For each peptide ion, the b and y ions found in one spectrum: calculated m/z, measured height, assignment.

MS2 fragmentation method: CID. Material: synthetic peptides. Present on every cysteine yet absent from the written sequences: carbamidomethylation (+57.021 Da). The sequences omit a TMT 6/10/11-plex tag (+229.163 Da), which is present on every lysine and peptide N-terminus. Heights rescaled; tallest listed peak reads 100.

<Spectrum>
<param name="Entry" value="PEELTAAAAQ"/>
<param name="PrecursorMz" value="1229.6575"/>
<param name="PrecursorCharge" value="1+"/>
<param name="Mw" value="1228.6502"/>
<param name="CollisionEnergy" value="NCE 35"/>
<mass>456.266 585.308 698.392 799.440 870.477 941.514 1012.551 1083.588</mass>
<i>7 19 21 29 51 89 100 77</i>
<assignment>"b2" "b3" "b4" "b5" "b6" "b7" "b8" "b9"</assignment>
</Spectrum>

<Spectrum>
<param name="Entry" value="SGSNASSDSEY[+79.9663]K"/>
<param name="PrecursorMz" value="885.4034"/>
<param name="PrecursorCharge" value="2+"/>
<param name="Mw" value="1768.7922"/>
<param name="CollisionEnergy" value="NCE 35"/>
<mass>317.202 374.224 376.276 461.256 575.299 598.258 619.305 646.336 655.279 698.795 727.306 733.368 748.348 820.400 835.380 935.427 950.407 1022.459 1037.439 1124.471 1151.501 1195.508 1309.551 1394.531 1396.583 1453.604</mass>
<i>5 3 15 4 11 1 16 11 2 3 4 7 4 9 100 68 3 4 5 10 13 6 2 3 3 4</i>
<assignment>"b1" "b2" "y1" "b3" "b4" "y8^2" "y2" "b5" "y9^2" "y10^2" "y11^2" "b6" "y3" "b7" "y4" "b8" "y5" "b9" "y6" "y7" "b10" "y8" "y9" "b11" "y10" "y11"</assignment>
</Spectrum>

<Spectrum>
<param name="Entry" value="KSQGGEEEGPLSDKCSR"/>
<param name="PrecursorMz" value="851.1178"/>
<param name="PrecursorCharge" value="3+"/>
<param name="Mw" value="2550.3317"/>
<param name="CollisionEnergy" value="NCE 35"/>
<mass>337.734 390.223 401.763 422.182 430.274 447.737 458.784 491.253 523.306 547.795 587.428 596.321 624.832 652.348 674.460 680.859 689.353 729.385 753.875 779.440 785.927 802.519 818.396 829.443 859.540 875.417 886.957 894.466 916.562 939.447 981.498 982.963 1045.604 1065.586 1094.583 1145.601 1174.647 1189.117 1191.635 1248.657 1303.689 1360.711 1377.699 1506.742 1570.848 1772.907</mass>
<i>2 62 3 2 4 3 3 3 13 3 31 11 100 35 4 26 31 10 31 33 11 15 46 53 2 7 19 6 3 2 9 15 24 3 3 3 25 31 10 15 36 8 4 2 2 20</i>
<assignment>"b2^2" "y4^2" "b3^2" "y3" "b4^2" "y5^2" "b5^2" "y6^2" "b6^2" "y7^2" "b1" "y8^2" "y9^2" "b8^2" "b2" "b9^2" "y10^2" "b10^2" "y11^2" "y4" "b11^2" "b3" "y12^2" "b12^2" "b4" "y14^2" "b13^2" "y5" "b5" "y15^2" "y6" "y16^2" "b6" "b14^2" "y7" "b15^2" "b7" "b16^2" "y8" "y9" "b8" "b9" "y10" "y11" "b11" "b13"</assignment>
</Spectrum>

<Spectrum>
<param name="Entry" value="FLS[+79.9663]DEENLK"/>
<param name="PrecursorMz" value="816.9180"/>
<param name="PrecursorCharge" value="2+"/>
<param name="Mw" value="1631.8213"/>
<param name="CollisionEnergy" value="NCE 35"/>
<mass>376.276 377.239 431.248 488.761 489.360 490.323 572.260 603.403 628.802 657.321 732.445 772.348 861.488 901.391 976.515 1030.433 1143.513 1144.476 1256.597 1257.560</mass>
<i>76 37 5 4 30 27 22 46 65 11 50 81 100 17 62 21 16 15 13 24</i>
<assignment>"y1" "b1" "y5^2" "y6^2" "y2" "b2" "y7^2" "y3" "y8^2" "b3" "y4" "b4" "y5" "b5" "y6" "b6" "y7" "b7" "y8" "b8"</assignment>
</Spectrum>

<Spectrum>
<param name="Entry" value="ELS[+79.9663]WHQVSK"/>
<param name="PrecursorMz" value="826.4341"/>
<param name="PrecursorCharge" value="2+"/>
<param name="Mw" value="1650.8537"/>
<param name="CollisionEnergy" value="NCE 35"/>
<mass>345.721 359.213 376.276 414.250 463.308 472.297 507.290 545.750 562.376 590.789 595.284 638.800 639.295 647.331 690.435 962.433 1013.573 1090.492 1180.571 1189.560 1276.593 1293.655</mass>
<i>6 51 100 8 69 54 1 12 45 11 12 100 16 11 63 20 96 25 20 24 16 15</i>
<assignment>"y4^2" "b1" "y1" "y5^2" "y2" "b2" "y6^2" "b6^2" "y3" "y7^2" "b7^2" "b8^2" "b3" "y8^2" "y4" "b5" "y6" "b6" "y7" "b7" "b8" "y8"</assignment>
</Spectrum>